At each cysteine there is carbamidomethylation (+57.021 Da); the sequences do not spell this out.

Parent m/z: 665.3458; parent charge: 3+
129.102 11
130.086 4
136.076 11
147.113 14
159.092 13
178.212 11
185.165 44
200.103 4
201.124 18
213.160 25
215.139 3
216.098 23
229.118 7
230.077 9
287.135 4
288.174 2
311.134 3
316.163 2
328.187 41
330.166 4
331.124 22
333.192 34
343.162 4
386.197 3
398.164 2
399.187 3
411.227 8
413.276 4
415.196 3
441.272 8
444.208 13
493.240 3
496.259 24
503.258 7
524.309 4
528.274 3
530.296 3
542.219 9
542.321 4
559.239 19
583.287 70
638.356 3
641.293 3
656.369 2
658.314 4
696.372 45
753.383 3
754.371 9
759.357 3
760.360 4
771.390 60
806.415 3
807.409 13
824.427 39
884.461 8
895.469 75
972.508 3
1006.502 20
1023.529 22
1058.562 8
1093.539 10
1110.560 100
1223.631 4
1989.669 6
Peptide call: IVDLTNDISQAQISYWK
Conf.: secure, 99%
Modifications: none
Precursor error: -0.0 ppm
Backbone bonds with an ion: 15 of 16
Source protein: Alanine--tRNA ligase (LOC113501557, A0A7E5WDQ2)
Order not shown by the fragments: I1-V2
Assigned peaks: 129.102 [y1-18], 130.086 [y1-17], 136.076 [Y immonium], 147.113 [y1], 159.092 [W immonium], 185.165 [a2], 200.103 [int QA], 201.124 [int IS], 213.160 [b2], 215.139 [int LT], 216.098 [int TN], 229.118 [int DL], 230.077 [int ND], 287.135 [int SQA], 316.163 [y2-17], 328.187 [b3], 330.166 [int DLT], 331.124 [int TND], 333.192 [y2], 343.162 [int NDI], 413.276 [a4], 415.196 [int SQAQ], 441.272 [b4], 444.208 [int DLTN], 496.259 [y3], 503.258 [y8-18^2], 524.309 [b5-18], 542.321 [b5], 583.287 [y4], 638.356 [b6-18], 656.369 [b6], 696.372 [y5], 753.383 [b7-18], 754.371 [b7-17], 771.390 [b7], 806.415 [y6-18], 807.409 [y6-17], 824.427 [y6], 895.469 [y7], 1006.502 [y8-17], 1023.529 [y8], 1093.539 [y9-17], 1110.560 [y9], 1223.631 [y10]

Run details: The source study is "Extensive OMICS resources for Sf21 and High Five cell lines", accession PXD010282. Species in the dataset: Spodoptera frugiperda and Trichoplusia ni. The sample: strain: High Five; material: cells; extract: tryptic peptides, high pH reversed-phase prefractionated; method: MaxQuant Andromeda peak list, HCD FTMS. Cleavage enzyme: trypsin. Note that fragments of known charge are reported as if singly charged.